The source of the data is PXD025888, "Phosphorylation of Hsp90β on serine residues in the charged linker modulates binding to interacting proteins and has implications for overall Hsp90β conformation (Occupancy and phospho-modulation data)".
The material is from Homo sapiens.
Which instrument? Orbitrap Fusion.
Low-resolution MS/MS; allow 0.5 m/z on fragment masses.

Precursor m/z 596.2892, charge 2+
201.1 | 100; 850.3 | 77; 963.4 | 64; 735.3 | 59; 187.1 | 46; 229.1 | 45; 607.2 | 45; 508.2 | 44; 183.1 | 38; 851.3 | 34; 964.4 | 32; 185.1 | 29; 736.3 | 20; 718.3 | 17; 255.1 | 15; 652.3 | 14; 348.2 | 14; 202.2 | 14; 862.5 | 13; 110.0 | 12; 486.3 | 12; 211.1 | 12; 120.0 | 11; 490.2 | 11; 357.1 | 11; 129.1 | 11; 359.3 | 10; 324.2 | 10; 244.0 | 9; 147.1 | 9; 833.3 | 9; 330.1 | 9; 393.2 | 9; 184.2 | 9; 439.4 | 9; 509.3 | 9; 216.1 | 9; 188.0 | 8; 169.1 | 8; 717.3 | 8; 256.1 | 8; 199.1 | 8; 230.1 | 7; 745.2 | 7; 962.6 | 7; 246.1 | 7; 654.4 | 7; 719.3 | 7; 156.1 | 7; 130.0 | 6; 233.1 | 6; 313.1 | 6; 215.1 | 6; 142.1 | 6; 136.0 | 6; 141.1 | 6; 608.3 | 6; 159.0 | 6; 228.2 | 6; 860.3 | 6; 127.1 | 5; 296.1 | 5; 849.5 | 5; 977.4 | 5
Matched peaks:
  136.0 imm(Y)
  185.1 y1+
  201.1 a2+
  211.1 b2-H2O+
  229.1 b2+
  324.2 b3-H2O+
  330.1 y2-H2O+
  348.2 y2+
  490.2 y3-H2O+
  508.2 y3+
  509.3 y3+ iso1
  607.2 y4+
  608.3 y4+ iso1
  717.3 y5-H2O+
  718.3 y5-NH3+
  719.3 y5-NH3+ iso1
  735.3 y5+
  736.3 y5+ iso1
  833.3 y6-NH3+
  850.3 y6+
  851.3 y6+ iso1
  963.4 y7+
  964.4 y7+ iso1
Best match: EVLDQVC[Carbamidomethyl]YR[Label:13C(6)15N(4)]
Confidence: 0.99
Chemical formula: C44[13C]6H80N10[15N]4O17S
Theoretical neutral mass: 1190.5629 Da
Error: +0.8 ppm
Cleavages seen: 7 of 8
Residues whose order the peaks leave open: E1-V2